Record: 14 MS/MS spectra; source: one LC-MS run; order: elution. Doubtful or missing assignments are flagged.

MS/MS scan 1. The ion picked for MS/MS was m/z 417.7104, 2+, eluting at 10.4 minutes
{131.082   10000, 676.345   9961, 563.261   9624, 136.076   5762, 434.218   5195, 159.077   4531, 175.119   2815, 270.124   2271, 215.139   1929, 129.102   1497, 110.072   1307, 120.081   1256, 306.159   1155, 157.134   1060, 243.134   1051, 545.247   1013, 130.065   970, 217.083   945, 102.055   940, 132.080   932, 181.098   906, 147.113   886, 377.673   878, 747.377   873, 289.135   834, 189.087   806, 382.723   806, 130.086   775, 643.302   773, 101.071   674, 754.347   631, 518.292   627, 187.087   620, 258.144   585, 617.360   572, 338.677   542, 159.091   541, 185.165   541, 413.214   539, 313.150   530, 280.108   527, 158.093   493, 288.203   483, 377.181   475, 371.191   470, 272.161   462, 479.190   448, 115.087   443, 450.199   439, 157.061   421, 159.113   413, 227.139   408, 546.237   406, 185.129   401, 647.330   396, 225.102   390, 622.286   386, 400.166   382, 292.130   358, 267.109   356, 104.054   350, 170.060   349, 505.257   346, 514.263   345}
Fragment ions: y1 175.119; y2 306.159; y3 434.218; y4 563.261; y5 676.345; y5++ 338.677; y6 747.377; b2 159.077; b3 272.161; y1-NH3 158.093; y2-NH3 289.135; y4-H2O 545.247; y4-NH3 546.237; a2 131.082; internal AL-CO 157.134; internal AL 185.129; internal LE-CO 215.139; internal LE 243.134; internal LEQ 371.191; imm Q 101.071; imm E 102.055; imm M 104.054
Best hit: SALEQMR [0.99]
PTMs: none
From protein: Cytoplasmic dynein 1 heavy chain 1 (DYNC1H1, Q14204)
Measured neutral mass: 833.406 Da

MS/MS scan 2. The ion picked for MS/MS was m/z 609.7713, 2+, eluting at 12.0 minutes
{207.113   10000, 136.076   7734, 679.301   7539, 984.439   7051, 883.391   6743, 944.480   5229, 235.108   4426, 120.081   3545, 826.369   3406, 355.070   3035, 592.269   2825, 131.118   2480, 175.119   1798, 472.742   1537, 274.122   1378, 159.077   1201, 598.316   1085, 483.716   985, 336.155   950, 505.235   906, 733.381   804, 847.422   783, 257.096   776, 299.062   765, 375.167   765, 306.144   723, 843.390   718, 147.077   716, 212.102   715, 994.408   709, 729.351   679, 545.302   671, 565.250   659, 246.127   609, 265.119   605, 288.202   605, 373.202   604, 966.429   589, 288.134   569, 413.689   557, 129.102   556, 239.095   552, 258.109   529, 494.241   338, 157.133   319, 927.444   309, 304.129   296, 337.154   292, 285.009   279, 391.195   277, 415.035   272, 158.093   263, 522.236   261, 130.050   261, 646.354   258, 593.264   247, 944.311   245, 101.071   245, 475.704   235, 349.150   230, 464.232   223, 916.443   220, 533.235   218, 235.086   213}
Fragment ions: y1 175.119; y3 391.195; y4 505.235; y5 592.269; y6 679.301; y7 826.369; y7++ 413.689; y8 883.391; y9 984.439; b2 235.108; b3 336.155; y1-NH3 158.093; y9-H2O 966.429; y9-H2O++ 483.716; y10-H2O++ 565.250; b4-H2O 375.167; b5-H2O 522.236; a2 207.113; internal TG 159.077; internal YT 265.119; internal TGF-H2O 288.134; internal TGF 306.144; imm F 120.081; imm Y 136.076
Best hit: AYTGFSSNSER [0.99]
PTMs: none
From protein: Protein phosphatase 1G (PPM1G, O15355)
Measured neutral mass: 1217.528 Da
Further peaks fit a co-eluting peptide: LC[+57.0215]PNSTGAEIR, charge 2, m/z 609.30; its peaks: b2 274.122; y2 288.202; y5 545.302; y6 646.354; y7 733.381; y8 847.422; y9 944.480

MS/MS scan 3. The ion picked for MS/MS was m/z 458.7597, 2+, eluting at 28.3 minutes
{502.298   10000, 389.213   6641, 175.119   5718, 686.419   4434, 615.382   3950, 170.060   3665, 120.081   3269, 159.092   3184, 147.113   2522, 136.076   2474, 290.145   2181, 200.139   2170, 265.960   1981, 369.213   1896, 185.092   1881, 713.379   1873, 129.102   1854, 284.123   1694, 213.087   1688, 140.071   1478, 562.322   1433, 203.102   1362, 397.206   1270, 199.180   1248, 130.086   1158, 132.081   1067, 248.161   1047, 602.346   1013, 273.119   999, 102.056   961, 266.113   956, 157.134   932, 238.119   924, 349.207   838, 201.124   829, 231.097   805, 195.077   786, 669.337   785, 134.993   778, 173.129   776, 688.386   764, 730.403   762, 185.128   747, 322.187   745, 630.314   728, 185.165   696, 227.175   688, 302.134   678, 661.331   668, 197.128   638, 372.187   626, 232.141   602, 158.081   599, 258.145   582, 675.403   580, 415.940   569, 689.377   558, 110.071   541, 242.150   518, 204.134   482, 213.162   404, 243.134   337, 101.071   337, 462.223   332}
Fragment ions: y1 175.119; y2 290.145; y3 389.213; y4 502.298; y5 615.382; y6 686.419; b2 231.097; b3 302.134; y2-NH3 273.119; y3-NH3 372.187; b2-H2O 213.087; b3-H2O 284.123; b4-H2O 397.206; a1 102.056; a2 203.102; internal AL-CO 157.134; internal AL 185.128; internal LV-CO 185.165; internal LL-CO 199.180; internal LV 213.162; internal LL 227.175
Best hit: ETALLVDR [0.99]
PTMs: none
From protein: Cleavage stimulation factor subunit 3 (CSTF3, Q12996)
Measured neutral mass: 915.505 Da

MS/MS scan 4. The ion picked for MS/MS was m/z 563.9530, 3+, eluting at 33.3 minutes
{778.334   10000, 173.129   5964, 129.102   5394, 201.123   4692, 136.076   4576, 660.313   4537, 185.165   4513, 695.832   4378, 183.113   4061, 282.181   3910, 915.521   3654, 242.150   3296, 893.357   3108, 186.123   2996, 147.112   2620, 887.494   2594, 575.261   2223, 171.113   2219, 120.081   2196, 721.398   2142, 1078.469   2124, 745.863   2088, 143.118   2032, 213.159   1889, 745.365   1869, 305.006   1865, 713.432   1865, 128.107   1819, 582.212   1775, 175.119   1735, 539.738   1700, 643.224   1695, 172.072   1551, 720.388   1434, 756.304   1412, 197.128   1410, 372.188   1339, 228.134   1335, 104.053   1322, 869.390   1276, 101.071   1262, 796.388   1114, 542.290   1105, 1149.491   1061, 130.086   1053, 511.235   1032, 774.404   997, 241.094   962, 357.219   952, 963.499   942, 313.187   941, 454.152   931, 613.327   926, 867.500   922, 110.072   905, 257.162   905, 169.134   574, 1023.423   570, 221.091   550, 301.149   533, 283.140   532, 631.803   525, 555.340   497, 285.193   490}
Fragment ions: y1 147.112; y12++ 660.313; y13++ 695.832; b2 213.159; y1-H2O 129.102; y1-NH3 130.086; b3-H2O 282.181; a2 185.165; imm M 104.053
Best hit: VISALAEM[+15.9949]DSGPNKNK [0.90]
PTMs: oxidation on M8
From protein: Kinesin-like protein KIF1A (KIF1A, Q12756)
Measured neutral mass: 1688.837 Da

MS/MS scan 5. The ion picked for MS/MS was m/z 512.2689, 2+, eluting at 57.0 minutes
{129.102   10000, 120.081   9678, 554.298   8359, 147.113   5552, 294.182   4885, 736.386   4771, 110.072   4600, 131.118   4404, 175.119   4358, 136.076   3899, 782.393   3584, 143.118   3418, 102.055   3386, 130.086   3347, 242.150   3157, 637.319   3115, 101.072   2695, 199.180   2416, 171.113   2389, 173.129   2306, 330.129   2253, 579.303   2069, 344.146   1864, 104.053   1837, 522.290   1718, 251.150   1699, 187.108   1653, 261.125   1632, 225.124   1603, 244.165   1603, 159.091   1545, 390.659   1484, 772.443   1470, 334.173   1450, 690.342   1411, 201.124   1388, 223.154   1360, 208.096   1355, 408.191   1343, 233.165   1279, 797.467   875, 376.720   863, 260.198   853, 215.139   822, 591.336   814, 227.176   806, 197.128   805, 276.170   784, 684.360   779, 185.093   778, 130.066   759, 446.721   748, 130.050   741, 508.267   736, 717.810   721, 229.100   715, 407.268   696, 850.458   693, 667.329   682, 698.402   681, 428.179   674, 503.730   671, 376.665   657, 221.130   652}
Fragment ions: y1 147.113; y2 294.182; y4 554.298; y6 782.393; b2 242.150; y1-H2O 129.102; y1-NH3 130.086; y2-H2O 276.170; b2-NH3 225.124; internal PYF 408.191; imm Q 101.072; imm M 104.053; imm F 120.081; imm Y 136.076
Best hit: IQPMPYFK [0.95]
PTMs: none
From protein: Nucleolus and neural progenitor protein (NEPRO, Q6NW34)
Measured neutral mass: 1022.523 Da
Further peaks fit a co-eluting peptide: KKSPNELVDDLFK, charge 3, m/z 511.62; its peaks: y3 407.268; y4 522.290; y5 637.319; y6 736.386

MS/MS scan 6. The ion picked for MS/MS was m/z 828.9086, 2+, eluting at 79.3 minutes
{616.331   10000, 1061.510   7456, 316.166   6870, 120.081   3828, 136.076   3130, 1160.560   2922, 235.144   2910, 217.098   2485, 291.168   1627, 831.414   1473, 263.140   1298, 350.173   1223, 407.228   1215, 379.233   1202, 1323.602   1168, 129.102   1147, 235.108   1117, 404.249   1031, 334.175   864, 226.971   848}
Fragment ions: y3 291.168; y4 404.249; y6 616.331; y8 831.414; y10 1061.510; y11 1160.560; b2 235.108; b3 334.175; y1-H2O 129.102; b2-H2O 217.098; b3-H2O 316.166; internal VY-CO 235.144; internal VY 263.140; internal SVY 350.173; imm F 120.081; imm Y 136.076
Best hit: FSVYVTESQPDLSGK [0.99]
PTMs: none
From protein: Translation initiation factor eIF2B subunit alpha (EIF2B1, Q14232)
Measured neutral mass: 1655.803 Da

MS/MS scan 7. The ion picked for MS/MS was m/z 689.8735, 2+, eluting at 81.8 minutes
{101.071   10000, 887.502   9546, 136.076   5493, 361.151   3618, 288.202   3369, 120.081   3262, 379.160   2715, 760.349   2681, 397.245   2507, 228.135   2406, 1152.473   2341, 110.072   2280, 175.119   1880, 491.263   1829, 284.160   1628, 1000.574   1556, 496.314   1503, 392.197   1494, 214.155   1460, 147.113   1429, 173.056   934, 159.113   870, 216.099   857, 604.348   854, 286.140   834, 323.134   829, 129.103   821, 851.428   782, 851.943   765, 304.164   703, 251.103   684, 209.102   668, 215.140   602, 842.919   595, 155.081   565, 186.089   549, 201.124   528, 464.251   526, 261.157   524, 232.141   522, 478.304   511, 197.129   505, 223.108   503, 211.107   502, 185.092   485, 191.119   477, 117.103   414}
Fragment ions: y1 147.113; y2 261.157; y3 392.197; y4 491.263; y5 604.348; y8 887.502; y9 1000.574; b2 251.103; b3 379.160; y1-H2O 129.103; b3-H2O 361.151; a2 223.108; internal PSV 284.160; internal IPSV 397.245; internal PSVLV 496.314; imm Q 101.071; imm Y 136.076
Best hit: YSQIPSVLVMNK [0.99]
PTMs: none
From protein: GTPase Era, mitochondrial (ERAL1, O75616)
Measured neutral mass: 1377.732 Da

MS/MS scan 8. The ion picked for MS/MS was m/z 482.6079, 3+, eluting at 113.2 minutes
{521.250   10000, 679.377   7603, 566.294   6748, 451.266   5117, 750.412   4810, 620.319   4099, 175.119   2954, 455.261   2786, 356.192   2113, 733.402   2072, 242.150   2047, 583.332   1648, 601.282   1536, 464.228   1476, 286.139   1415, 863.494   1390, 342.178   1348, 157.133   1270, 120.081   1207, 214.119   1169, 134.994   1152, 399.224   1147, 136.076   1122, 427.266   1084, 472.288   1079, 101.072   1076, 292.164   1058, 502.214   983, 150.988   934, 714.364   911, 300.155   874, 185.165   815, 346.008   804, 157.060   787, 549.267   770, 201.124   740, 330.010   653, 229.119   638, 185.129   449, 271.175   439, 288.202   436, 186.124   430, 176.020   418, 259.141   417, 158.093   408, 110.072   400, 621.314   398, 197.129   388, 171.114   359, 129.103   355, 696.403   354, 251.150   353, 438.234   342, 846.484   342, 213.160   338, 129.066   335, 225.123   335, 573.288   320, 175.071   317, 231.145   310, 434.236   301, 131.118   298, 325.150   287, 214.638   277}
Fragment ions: y1 175.119; y2 288.202; y3 451.266; y4 566.294; y5 679.377; y6 750.412; y7 863.494; b2 242.150; b3 356.192; b4 455.261; b6 696.403; y1-NH3 158.093; y2-NH3 271.175; y3-NH3 434.236; y4-NH3 549.267; b2-NH3 225.123; b4-NH3 438.234; a4 427.266; internal IA-CO 157.133; internal IA 185.129; internal NV-CO 186.124; internal LD-CO 201.124; internal NV 214.119; internal LD 229.119; internal ALD 300.155; internal QNV 342.178; imm Q 101.072; imm Y 136.076
Best hit: LQNVQIALDYLR [0.99]
PTMs: none
From protein: Plectin (PLEC, Q15149)
Measured neutral mass: 1444.802 Da
Further peaks fit a co-eluting peptide: SDIGEVILVGGMTR, charge 3, m/z 482.93; its peaks: y4 464.228; b5 502.214; y5 521.250; b6 601.282; y6 620.319; b7 714.364; y7 733.402; y8 846.484

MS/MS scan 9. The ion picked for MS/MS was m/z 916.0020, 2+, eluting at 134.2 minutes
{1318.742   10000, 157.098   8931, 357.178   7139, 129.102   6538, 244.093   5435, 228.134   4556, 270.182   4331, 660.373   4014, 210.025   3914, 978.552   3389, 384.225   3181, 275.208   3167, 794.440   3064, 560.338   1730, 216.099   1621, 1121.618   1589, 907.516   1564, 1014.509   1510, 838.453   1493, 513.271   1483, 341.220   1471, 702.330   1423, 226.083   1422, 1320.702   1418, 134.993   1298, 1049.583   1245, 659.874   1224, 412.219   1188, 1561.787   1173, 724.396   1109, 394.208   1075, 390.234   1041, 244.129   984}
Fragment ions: y11 1318.742; y11++ 659.874; b2 228.134; b3 357.178; b4 513.271
Best hit: NLERRNHQPIVEGLR [0.35]; SVGRPPGPYTRKM[+15.9949]IQK [0.15]; none of these [0.50]
Measured neutral mass: 1829.989 Da

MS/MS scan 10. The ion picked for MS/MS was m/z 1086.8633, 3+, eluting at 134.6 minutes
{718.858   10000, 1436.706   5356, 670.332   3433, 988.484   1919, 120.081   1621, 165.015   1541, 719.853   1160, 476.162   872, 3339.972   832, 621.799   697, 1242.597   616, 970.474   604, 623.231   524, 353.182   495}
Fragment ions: y11++ 670.332; y12 1436.706; y12++ 718.858; y26+++ 988.484; imm F 120.081
Best hit: AHSDTWMVVLDPMKPGGPFEVM[+15.9949]AQQTLEK [0.55]; none of these [0.45]
Measured neutral mass: 3257.568 Da

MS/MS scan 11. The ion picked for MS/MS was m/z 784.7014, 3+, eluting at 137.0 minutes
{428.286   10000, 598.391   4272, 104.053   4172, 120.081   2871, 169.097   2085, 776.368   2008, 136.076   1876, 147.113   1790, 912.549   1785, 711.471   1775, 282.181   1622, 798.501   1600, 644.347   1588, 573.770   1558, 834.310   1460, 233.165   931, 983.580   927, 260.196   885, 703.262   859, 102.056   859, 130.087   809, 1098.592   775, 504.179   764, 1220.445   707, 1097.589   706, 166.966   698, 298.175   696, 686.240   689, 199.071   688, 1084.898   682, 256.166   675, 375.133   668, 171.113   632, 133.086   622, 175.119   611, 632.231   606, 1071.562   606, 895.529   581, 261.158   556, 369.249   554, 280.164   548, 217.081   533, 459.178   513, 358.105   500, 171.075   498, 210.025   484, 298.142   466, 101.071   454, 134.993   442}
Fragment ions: y1 147.113; y2 260.196; y4 428.286; y6 598.391; y7 711.471; y8 798.501; y9 912.549; y10 983.580; b3 375.133; b4 504.179; b5 632.231; b6 703.262; b7 834.310; y1-NH3 130.087; y9-NH3 895.529; y11-NH3 1097.589; b3-NH3 358.105; b6-NH3 686.240; b11-H2O 1220.445; a1 101.071; internal PA 169.097; internal LG 171.113; internal SE-H2O 199.071; internal SE 217.081; internal LPA 282.181; imm E 102.056; imm M 104.053; y11-NH3 iso1 1098.592
Best hit: QDMEQAMTSSEMANSLGLPALK [0.99]
PTMs: none
From protein: ADP-ribosylation factor-like protein 1 (ARL1, P40616)
Measured neutral mass: 2351.082 Da

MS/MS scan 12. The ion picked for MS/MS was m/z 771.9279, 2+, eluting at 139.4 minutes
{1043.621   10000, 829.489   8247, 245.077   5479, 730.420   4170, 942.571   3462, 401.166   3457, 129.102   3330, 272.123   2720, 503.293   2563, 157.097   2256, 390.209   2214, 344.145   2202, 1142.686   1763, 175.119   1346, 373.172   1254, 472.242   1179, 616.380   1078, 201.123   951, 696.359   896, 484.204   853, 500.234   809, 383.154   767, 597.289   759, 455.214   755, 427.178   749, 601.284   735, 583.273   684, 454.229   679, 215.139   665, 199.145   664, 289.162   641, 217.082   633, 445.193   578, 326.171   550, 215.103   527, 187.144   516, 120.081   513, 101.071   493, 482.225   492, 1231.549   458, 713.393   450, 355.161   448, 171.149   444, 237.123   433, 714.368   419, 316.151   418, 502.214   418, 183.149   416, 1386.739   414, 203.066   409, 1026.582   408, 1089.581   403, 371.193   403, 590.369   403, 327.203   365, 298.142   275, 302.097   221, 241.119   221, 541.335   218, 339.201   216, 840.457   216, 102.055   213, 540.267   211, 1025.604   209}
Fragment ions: y1 175.119; y2 289.162; y3 390.209; y4 503.293; y5 616.380; y6 730.420; y7 829.489; y8 942.571; y9 1043.621; y10 1142.686; b2 157.097; b3 272.123; b4 401.166; b5 500.234; b6 601.284; b7 714.368; y6-NH3 713.393; y9-H2O 1025.604; b4-H2O 383.154; b5-H2O 482.225; b6-H2O 583.273; b7-H2O 696.359; a2 129.102; a4 373.172; a5 472.242; internal TI-CO 187.144; internal VT 201.123; internal VD 215.103; internal TI 215.139; internal DE-CO 217.082; internal DE 245.077; internal IVN 327.203; internal VDE 344.145; internal DEVT 445.193; imm E 102.055
Best hit: GVDEVTIVNILTNR [0.99]
PTMs: none
From protein: Annexin A2 (ANXA2, P07355)
Measured neutral mass: 1541.841 Da

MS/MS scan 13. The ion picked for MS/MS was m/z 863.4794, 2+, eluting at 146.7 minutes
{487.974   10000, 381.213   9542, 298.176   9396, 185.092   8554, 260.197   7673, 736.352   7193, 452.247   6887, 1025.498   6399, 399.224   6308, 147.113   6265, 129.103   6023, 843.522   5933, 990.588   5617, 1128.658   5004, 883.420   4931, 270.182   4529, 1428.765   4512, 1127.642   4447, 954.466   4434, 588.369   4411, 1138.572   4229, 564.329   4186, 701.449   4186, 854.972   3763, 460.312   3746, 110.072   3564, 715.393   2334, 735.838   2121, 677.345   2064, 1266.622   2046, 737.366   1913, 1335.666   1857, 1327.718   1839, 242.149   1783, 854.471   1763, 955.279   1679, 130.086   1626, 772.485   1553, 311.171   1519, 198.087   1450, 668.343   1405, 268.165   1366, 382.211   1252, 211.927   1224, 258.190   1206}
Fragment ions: y1 147.113; y2 260.197; y4 460.312; y5 588.369; y6 701.449; y7 772.485; y8 843.522; y9 990.588; y10 1127.642; y10++ 564.329; y12 1327.718; y13 1428.765; b2 185.092; b3 298.176; b4 399.224; b7 736.352; b8 883.420; b9 954.466; b10 1025.498; b11 1138.572; b12 1266.622; b13++ 677.345; y1-H2O 129.103; y1-NH3 130.086; b4-H2O 381.213; b5-H2O 452.247; b13-H2O 1335.666; b13-H2O++ 668.343; a3 270.182; prec-H2O++ 854.471; prec-NH3++ 854.972; internal LQ 242.149; imm H 110.072
Best hit: [+42.0106]-AALTAEHFAALQSLLK [0.99]
PTMs: acetylation on the N-terminus
From protein: COMM domain-containing protein 9 (COMMD9, Q9P000)
Measured neutral mass: 1724.944 Da

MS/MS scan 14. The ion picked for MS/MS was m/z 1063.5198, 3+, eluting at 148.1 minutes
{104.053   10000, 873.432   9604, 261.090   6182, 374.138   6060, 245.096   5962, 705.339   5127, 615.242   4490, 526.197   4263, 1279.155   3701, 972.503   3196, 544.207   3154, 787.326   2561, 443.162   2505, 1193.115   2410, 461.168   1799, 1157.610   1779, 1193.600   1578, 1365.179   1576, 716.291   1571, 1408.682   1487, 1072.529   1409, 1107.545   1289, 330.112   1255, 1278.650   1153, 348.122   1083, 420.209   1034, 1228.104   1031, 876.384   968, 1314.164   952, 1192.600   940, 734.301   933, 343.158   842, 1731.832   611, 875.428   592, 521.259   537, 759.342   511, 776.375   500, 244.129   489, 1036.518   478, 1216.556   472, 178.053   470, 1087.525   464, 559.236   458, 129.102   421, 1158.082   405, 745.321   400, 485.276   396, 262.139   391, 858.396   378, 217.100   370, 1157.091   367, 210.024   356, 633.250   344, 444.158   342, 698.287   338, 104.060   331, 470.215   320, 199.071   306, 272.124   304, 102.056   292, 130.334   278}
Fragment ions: y2 262.139; y4 420.209; y5 521.259; y7 705.339; y8 776.375; y9 873.432; y10 972.503; y11 1087.525; y12 1216.556; y20++ 1036.518; y22++ 1107.545; y23++ 1157.091; y24++ 1192.600; y26++ 1278.650; y27++ 1314.164; b2 245.096; b3 374.138; b4 461.168; b6 633.250; b7 734.301; b9 876.384; b18 1731.832; y1-H2O 129.102; y2-H2O 244.129; y8-NH3 759.342; b4-H2O 443.162; b5-H2O 544.207; b6-H2O 615.242; b7-H2O 716.291; b8-H2O 787.326; a2 217.100; internal ME 261.090; internal AAE 272.124; internal MES-H2O 330.112; internal MES 348.122; internal PSTSAD 559.236; imm E 102.056; imm M 104.053
Best hit: [+42.0106]-AMESTATAAVAAELVSADKIEDVPAPSTSADK [0.99]
PTMs: acetylation on the N-terminus
From protein: Nuclear autoantigenic sperm protein (NASP, P49321)
Measured neutral mass: 3187.538 Da

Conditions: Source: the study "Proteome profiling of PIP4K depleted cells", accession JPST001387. Sample species: Homo sapiens. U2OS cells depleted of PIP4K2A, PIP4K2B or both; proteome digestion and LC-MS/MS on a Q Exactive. Experimental condition: strain: U2OS; material: cells. Enzyme used for proteolysis: trypsin. Instrument = Q Exactive.